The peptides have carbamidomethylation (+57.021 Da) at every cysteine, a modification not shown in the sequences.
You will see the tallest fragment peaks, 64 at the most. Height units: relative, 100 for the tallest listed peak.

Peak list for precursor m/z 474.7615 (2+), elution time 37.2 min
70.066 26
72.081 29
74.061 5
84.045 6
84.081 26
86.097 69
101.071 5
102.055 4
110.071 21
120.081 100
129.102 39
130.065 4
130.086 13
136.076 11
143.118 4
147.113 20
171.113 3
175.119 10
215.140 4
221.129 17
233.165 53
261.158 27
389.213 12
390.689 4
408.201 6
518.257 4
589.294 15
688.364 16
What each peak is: 147.113 is y1; 389.213 is y4; 518.257 is y5; 589.294 is y6; 261.158 is b2; 688.364 is b7; 129.102 is y1-H2O; 130.086 is y1-NH3; 233.165 is a2; 143.118 is int. VA-CO; 171.113 is int. VA; 72.081 is immonium V; 84.045 is immonium E-H2O; 84.081 is immonium K-NH3; 86.097 is immonium L/I; 102.055 is immonium E; 120.081 is immonium F
First choice: FLVAEGANK
Match confidence: 99%
Modifications: none; Molecular formula: C43H69N11O13; Calculated mass: 947.5076 Da; Mass error: +0.9 ppm; Residues the ladder does not order: F1-L2, G6-A7

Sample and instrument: Organism(s): Dreissena polymorpha. Proteolytic enzyme: trypsin. The spectra were recorded on Q Exactive HF.